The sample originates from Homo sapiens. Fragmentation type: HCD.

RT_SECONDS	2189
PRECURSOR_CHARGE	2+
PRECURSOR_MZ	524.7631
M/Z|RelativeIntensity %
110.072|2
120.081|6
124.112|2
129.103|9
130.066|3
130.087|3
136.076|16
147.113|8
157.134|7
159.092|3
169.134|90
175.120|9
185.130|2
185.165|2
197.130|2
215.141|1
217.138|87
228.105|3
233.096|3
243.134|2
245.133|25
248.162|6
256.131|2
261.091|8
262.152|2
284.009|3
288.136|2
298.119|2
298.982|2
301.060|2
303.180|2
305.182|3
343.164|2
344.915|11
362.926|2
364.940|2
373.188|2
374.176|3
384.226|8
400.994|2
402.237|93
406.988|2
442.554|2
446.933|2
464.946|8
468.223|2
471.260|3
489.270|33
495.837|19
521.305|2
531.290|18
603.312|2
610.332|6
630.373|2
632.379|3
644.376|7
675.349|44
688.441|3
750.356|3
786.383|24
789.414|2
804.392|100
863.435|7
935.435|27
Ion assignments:
y1	147.113
y2	248.162
y3	305.182
y4	402.237
y5	489.270
y6	675.349
y7	804.392
y8	935.435
y8++	468.223
b2	245.133
b3	374.176
y1-H2O	129.103
y1-NH3	130.087
y4-H2O	384.226
y5-H2O	471.260
y7-H2O	786.383
a2	217.138
internal ME-CO	233.096
internal PGT	256.131
internal ME	261.091
internal SPGT	343.164
immonium W	159.092
Top hit: LMEWSPGTK - very strong, 99%
PTMs: none
Chemical formula: C47H73N11O14S
Precursor error: +5.5 ppm
Source protein: Uncharacterized protein C1orf94 (C1orf94, Q6P1W5)
Position in protein: 335-343
Precursor neutral mass: 1047.512 Da